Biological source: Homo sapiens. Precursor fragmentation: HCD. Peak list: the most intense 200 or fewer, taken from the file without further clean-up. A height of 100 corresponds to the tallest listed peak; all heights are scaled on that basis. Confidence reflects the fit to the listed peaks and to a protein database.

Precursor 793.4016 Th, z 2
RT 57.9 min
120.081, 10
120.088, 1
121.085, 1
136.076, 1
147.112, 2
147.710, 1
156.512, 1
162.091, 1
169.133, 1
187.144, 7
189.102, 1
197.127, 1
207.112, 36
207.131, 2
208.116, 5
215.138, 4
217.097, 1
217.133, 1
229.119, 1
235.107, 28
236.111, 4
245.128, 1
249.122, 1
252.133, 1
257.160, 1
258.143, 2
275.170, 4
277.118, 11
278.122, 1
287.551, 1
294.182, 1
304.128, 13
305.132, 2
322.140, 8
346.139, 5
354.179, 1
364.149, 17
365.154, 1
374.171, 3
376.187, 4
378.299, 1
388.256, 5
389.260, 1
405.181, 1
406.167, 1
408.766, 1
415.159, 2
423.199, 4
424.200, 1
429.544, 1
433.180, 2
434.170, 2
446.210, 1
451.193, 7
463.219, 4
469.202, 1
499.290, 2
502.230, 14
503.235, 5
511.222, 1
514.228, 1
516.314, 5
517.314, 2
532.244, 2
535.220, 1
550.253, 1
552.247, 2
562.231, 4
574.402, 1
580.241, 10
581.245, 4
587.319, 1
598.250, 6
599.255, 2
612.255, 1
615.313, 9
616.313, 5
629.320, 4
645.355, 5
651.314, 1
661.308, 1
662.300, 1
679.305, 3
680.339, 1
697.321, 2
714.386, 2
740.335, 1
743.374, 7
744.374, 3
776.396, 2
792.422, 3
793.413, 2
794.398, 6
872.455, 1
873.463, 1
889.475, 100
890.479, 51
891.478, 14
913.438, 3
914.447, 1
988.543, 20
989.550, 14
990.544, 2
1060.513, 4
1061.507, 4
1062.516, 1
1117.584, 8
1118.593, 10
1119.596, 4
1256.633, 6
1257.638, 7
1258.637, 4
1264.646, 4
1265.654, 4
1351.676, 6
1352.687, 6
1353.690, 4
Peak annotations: 147.112 -> y1; 275.170 -> y2; 388.256 -> y3; 516.314 -> y4; 645.355 -> y5; 889.475 -> y7; 988.543 -> y8; 1117.584 -> y9; 1264.646 -> y10; 1351.676 -> y11; 235.107 -> b2; 322.140 -> b3; 469.202 -> b4; 598.250 -> b5; 697.321 -> b6; 257.160 -> y2-H2O; 258.143 -> y2-NH3; 499.290 -> y4-NH3; 872.455 -> y7-NH3; 217.097 -> b2-H2O; 304.128 -> b3-H2O; 451.193 -> b4-H2O; 580.241 -> b5-H2O; 679.305 -> b6-H2O; 207.112 -> a2; 169.133 -> VP-CO internal; 197.127 -> VP internal; 217.133 -> PF-CO internal; 229.119 -> EV internal; 245.128 -> PF internal; 249.122 -> FE-CO internal; 277.118 -> FE internal; 346.139 -> SFE-H2O internal; 364.149 -> SFE internal; 374.171 -> PFE internal; 376.187 -> FEV internal; 463.219 -> SFEV internal; 502.230 -> PFEQ internal; 615.313 -> PFEQI internal; 743.374 -> PFEQIQ internal; 120.081 -> immonium F; 121.085 -> immonium F iso1; 208.116 -> a2 iso1; 236.111 -> b2 iso1; 278.122 -> FE internal iso1; 305.132 -> b3-H2O iso1; 365.154 -> SFE internal iso1; 389.260 -> y3 iso1; 503.235 -> PFEQ internal iso1; 517.314 -> y4 iso1; 581.245 -> b5-H2O iso1; 599.255 -> b5 iso1; 616.313 -> PFEQI internal iso1; 744.374 -> PFEQIQ internal iso1; 873.463 -> y7-NH3 iso1; 890.479 -> y7 iso1; 891.478 -> y7 iso2; 989.550 -> y8 iso1; 990.544 -> y8 iso2; 1118.593 -> y9 iso1; 1119.596 -> y9 iso2; 1265.654 -> y10 iso1; 1352.687 -> y11 iso1; 1353.690 -> y11 iso2
Shortlist: {"SFSFEVPFEQIQK": "secure, 99%"}
Precursor mass error: +3.9 ppm | Matched intensity: 83% | Backbone bonds with an ion: 10 of 12 | From protein: Synaptotagmin-1 (SYT1, P21579) | Position in protein: 343-355 | Protein's organism: Homo sapiens | Precursor neutral mass: 1584.789 Da | Order not shown by the fragments: S1-F2, P7-F8